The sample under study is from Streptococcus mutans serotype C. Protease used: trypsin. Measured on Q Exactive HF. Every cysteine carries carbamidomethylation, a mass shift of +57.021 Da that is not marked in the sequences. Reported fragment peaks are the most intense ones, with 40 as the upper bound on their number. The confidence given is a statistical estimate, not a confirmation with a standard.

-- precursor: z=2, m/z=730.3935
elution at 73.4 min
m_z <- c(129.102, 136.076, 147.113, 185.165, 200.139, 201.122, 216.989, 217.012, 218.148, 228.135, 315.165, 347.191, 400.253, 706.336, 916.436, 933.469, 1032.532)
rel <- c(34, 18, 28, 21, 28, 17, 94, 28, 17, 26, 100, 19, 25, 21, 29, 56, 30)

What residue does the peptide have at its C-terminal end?
Lysine (K)

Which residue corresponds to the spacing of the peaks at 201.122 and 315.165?
Gap 114.043: asparagine (N), residue mass 114.043.

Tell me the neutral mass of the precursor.
The m/z less the proton mass (1.00728), all multiplied by 2, is 1458.772 Da.

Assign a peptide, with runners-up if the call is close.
{"LSNLVQVDMIEAK": 0.99}

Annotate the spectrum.
y1 = 147.11 | y2 = 218.15 | y3 = 347.19 | y6 = 706.34 | y8 = 933.47 | y9 = 1032.53 | b2 = 201.12 | b3 = 315.17 | y1-H2O = 129.10 | y2-H2O = 200.14 | y8-NH3 = 916.44 | internal NL = 228.14